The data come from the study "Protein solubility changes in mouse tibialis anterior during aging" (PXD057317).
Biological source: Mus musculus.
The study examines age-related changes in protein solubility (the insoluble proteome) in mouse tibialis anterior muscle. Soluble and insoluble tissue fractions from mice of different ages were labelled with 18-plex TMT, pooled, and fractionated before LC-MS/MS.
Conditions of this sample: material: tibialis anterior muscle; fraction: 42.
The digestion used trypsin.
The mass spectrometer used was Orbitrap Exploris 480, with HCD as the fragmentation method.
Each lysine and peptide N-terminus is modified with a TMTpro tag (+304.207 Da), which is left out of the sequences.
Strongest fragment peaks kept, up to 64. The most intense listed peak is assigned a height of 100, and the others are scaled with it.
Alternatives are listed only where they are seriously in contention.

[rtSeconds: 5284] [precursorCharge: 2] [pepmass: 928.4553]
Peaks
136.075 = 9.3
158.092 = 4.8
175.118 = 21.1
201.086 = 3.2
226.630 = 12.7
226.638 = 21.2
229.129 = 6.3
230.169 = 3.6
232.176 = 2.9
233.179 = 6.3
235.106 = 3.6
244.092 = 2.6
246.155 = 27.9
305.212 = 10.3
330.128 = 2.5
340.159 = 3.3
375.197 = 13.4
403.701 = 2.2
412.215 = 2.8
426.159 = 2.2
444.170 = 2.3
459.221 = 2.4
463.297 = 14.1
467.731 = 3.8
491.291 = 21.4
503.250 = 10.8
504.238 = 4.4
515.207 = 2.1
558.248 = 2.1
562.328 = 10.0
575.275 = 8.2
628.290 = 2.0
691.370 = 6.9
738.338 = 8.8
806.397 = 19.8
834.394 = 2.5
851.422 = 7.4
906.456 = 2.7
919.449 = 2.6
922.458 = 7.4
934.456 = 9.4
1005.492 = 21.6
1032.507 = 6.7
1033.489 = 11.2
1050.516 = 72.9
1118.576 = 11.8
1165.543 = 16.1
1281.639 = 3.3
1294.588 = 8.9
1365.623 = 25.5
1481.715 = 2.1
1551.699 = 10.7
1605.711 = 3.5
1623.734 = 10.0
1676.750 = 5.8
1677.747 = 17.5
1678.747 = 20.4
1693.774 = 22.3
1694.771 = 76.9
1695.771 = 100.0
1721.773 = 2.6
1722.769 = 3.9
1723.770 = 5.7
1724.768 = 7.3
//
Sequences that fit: {"WAEDQALYAEEAR": 0.99}
Mods: only the fixed ones
Theoretical neutral mass: 1854.9073 Da
Mass error: -6.1 ppm
Matched intensity: 53%
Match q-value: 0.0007
Precursor neutral mass: 1854.896 Da
Explained peaks: 1050.516 y9; 246.155 y2; 1365.623 y12; 1005.492 b6; 491.291 b1; 175.118 y1; 806.397 b4; 1165.543 y10; 463.297 a1; 375.197 y3; 1118.576 b7; 1033.489 y9-NH3; 305.212 cleaved tag; 562.328 b2; 934.456 b5; 136.075 immonium Y; 1294.588 y11; 738.338 y6; 575.275 y5; 851.422 y7; 922.458 y8; 691.370 b3; 1032.507 y9-H2O; 229.129 y2-NH3; 158.092 y1-NH3; 504.238 y4; 235.106 internal YA; 1281.639 b8; 201.086 internal AE; 906.456 a5; 244.092 internal DQ; 919.449 parent-H2O^2+; 834.394 y7-NH3; 330.128 internal AEE; 444.170 internal AEDQ; 1481.715 b10; 558.248 y5-NH3